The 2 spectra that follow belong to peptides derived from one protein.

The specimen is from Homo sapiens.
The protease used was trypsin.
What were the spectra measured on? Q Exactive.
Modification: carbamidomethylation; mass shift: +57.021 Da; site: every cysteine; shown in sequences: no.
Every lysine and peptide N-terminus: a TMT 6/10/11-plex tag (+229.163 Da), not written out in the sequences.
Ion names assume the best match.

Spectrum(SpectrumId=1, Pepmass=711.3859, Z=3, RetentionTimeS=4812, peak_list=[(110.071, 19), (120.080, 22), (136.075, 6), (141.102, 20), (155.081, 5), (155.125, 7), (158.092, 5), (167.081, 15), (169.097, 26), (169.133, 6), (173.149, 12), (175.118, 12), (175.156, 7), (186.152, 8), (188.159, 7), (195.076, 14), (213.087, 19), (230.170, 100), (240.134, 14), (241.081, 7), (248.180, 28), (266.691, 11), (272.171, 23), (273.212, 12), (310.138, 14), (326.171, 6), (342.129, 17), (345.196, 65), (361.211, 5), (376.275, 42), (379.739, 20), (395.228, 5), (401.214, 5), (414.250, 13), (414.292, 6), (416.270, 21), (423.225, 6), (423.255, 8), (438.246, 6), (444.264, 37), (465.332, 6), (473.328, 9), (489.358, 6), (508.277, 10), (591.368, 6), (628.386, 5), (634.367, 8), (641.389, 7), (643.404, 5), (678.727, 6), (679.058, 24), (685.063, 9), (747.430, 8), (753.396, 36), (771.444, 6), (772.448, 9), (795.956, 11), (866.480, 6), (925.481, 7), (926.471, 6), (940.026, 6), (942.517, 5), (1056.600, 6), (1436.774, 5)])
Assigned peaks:
376.28  y1 +K
266.69  y2++ +R
379.74  y4++ +PE
345.20  b1 +D
444.26  b2 +V
753.40  b5 +PPD
866.48  b6 +I
643.40  y3-H2O
414.25  y5-H3PO4++
942.52  y6-H3PO4
641.39  y9-H3PO4++
747.43  y11-H3PO4++
795.96  y12-H3PO4++
416.27  a2
678.73  p-H3PO4+++
310.14  int. PPD
326.17  int. PDI
423.23  int. PPDI
230.17  cleaved tag
Best match: DVPPDILLDS(+79.97)PERK
Probability: 99%

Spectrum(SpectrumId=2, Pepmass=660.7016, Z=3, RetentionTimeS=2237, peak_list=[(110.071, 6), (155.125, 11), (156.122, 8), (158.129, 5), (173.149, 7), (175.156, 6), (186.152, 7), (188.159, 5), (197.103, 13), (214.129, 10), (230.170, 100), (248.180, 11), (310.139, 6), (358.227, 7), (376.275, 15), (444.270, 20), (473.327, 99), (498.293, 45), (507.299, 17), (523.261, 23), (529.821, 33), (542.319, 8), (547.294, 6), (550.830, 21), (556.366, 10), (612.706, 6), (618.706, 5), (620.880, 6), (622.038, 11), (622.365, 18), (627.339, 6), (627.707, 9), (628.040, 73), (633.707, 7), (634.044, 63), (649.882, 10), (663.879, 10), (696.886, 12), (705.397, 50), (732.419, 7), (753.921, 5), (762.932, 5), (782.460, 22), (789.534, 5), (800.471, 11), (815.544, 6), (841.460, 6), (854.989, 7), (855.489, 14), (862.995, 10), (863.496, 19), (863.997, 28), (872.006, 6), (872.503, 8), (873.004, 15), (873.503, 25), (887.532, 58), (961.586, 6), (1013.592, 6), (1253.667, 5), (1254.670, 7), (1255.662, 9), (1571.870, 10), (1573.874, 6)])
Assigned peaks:
376.28  y1 +K
473.33  y2 +P
358.23  b1 +Q
887.53  b4 +KGD
444.27  b4++
550.83  b6++ +GR
663.88  b8++ +PE
556.37  y3-H3PO4
782.46  y5-H3PO4
498.29  y7-H3PO4++
542.32  b6-NH3++
705.40  b9-H3PO4++
753.92  b10-H3PO4++
628.04  p-H3PO4+++
214.13  int. GR
230.17  cleaved tag
Best match: QKGDGRPET(+79.97)PK
Probability: 99%

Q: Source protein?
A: Nipped-B-like protein (NIPBL, Q6KC79).